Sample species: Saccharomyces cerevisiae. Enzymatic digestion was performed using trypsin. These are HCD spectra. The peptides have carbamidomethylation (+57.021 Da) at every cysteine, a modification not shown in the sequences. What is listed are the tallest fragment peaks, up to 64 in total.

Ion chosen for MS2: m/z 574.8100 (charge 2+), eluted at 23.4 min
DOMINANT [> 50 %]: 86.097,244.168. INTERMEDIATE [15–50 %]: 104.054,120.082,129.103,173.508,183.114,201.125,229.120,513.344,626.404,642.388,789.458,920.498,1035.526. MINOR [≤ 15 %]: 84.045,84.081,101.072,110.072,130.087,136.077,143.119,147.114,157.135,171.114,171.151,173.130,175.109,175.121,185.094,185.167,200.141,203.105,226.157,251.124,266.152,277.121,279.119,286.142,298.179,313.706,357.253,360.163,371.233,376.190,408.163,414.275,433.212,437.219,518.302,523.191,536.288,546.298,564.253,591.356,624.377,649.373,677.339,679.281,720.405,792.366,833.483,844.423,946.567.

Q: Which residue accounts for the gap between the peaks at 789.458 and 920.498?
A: The gap comes to 131.040. The residue that fits is methionine (M), residue mass 131.040.

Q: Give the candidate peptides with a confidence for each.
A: LDMFEVGIPK
Match confidence: very strong, 99%
Also possible: none

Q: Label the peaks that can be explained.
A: y1 147.114, y2 244.168, y3 357.253, y4 414.275, y5 513.344, y6 642.388, y7 789.458, y8 920.498, y9 1035.526, b2 229.120, b3 360.163, b7 792.366, y1-H2O 129.103, y1-NH3 130.087, y2-H2O 226.157, y6-H2O 624.377, a2 201.125, GI-CO internal 143.119, GI internal 171.114, MF-CO internal 251.124, FE internal 277.121, MF internal 279.119, EVG internal 286.142, FEV internal 376.190, MFE internal 408.163, FEVG internal 433.212, DMFE internal 523.191, immonium E-H2O 84.045, immonium K-NH3 84.081, immonium L/I 86.097, immonium M 104.054, immonium F 120.082

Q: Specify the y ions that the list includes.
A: y1, y2, y3, y4, y5, y6, y7, y8 and y9.

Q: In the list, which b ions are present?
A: b2, b3 and b7.

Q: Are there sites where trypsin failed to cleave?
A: No site was missed.

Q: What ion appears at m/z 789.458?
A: What appears at m/z 789.458 is y7, namely the last 7 residues (FEVGIPK), charge 1+.